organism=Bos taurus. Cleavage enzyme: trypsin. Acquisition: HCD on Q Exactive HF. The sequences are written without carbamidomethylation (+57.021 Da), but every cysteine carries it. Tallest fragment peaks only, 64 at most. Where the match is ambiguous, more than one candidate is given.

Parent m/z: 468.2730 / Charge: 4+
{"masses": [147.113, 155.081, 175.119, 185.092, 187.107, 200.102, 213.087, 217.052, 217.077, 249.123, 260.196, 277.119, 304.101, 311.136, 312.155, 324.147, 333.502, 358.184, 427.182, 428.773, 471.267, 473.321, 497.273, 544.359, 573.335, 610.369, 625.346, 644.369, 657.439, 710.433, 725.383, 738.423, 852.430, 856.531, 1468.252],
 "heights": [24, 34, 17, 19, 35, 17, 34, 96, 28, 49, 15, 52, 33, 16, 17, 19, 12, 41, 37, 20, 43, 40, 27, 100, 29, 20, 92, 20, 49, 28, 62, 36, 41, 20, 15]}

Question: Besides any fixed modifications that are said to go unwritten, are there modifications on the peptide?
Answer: The answer is no.

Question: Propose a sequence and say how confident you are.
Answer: SNRLPGIFEAQIAGLRK (confidence 99%)

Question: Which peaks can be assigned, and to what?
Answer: y1+ = 147.113; y4+ = 473.321; y5+ = 544.359; y6+ = 657.439; y8+ = 856.531; y8++ = 428.773; b3+ = 358.184; b4+ = 471.267; b6+ = 625.346; b7+ = 738.423; a7+ = 710.433

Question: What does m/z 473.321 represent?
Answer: m/z 473.321 is y4+: the last 4 residues (GLRK), charge 1+.

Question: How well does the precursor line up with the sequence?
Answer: +2.4 ppm, based on a calculated m/z of 468.2719.

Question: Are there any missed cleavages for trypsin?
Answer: Uncut after R3 and R16; total 2.

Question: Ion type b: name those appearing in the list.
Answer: b3, b4, b6 and b7.